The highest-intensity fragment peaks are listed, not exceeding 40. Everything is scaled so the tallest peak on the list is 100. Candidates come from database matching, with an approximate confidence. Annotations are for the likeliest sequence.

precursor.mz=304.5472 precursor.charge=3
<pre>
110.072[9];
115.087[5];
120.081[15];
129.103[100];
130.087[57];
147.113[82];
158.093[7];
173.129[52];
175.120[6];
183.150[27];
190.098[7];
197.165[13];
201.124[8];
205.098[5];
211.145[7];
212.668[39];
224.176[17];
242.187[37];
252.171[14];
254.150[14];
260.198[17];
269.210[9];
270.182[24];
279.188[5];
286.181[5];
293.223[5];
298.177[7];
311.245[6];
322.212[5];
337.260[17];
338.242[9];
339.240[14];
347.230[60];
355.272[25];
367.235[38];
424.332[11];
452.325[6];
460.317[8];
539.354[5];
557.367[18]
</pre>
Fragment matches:
147.113 → y1 +K
260.198 → y2 +L
347.230 → y3 +S
460.317 → y4 +I
557.367 → y5 +P
279.188 → y5++
242.187 → b2 +IK
355.272 → b3 +L
452.325 → b4 +P
129.103 → y1-H2O
130.087 → y1-NH3
539.354 → y5-H2O
270.182 → y5-H2O++
224.176 → b2-H2O
337.260 → b3-H2O
338.242 → b3-NH3
424.332 → a4
173.129 → IS-CO internal
183.150 → LP-CO internal
201.124 → IS internal
211.145 → LP internal
298.177 → PIS internal
339.240 → KLP internal
Best match: IKLPISLK (prob. 99%)
Formula: C44H82N10O10
Calculated monoisotopic mass: 910.6215 Da
Precursor error: -1.9 ppm
Bond coverage: 6 of 7
Protein's organism: Neurospora crassa
Order taken from the database: I1-K2

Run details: The sample comes from Neurospora crassa. Sample conditions: strain: FGSC 2489; genotype: wild type; medium: Vogel's salts, pre-grown on 2% sucrose; treatment: D-xylose; dose: 2 mM; time: 2 minute. Digestion enzyme: trypsin. The spectra were recorded on Q Exactive.